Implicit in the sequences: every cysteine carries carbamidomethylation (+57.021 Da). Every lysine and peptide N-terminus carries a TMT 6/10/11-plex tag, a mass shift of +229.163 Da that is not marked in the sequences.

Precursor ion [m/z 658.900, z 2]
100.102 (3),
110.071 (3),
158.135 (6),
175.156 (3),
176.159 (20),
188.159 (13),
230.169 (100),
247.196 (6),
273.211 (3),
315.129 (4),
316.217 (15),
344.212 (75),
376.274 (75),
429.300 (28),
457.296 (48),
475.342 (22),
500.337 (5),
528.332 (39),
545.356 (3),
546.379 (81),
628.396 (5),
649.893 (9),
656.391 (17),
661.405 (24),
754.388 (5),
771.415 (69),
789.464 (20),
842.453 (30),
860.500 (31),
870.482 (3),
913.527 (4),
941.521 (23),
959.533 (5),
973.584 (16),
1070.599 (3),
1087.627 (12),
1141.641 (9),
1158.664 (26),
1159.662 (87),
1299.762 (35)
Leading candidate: NLAQDAVK, probability 0.99
Elemental formula: C52[13C]8H103N13[15N]2O17; Matched intensity: 76%; Backbone bonds with an ion: 7 of 7; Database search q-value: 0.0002; Observed mass: 1315.785 Da
Labelled peaks:
- 376.274: y1
- 475.342: y2
- 546.379: y3
- 661.405: y4
- 789.464: y5
- 860.500: y6
- 973.584: y7
- 344.212: b1
- 457.296: b2
- 528.332: b3
- 656.391: b4
- 771.415: b5
- 842.453: b6
- 941.521: b7
- 754.388: b5-NH3
- 316.217: a1
- 429.300: a2
- 500.337: a3
- 628.396: a4
- 913.527: a7
- 649.893: parent-H2O++
- 315.129: AQD internal
- 230.169: intact tag

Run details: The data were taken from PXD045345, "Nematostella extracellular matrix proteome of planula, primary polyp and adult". This sample is of Nematostella vectensis origin. Sample conditions: material: decellularized mesoglea (extracellular matrix). Proteins were cut into peptides with trypsin. These spectra were measured on Q Exactive.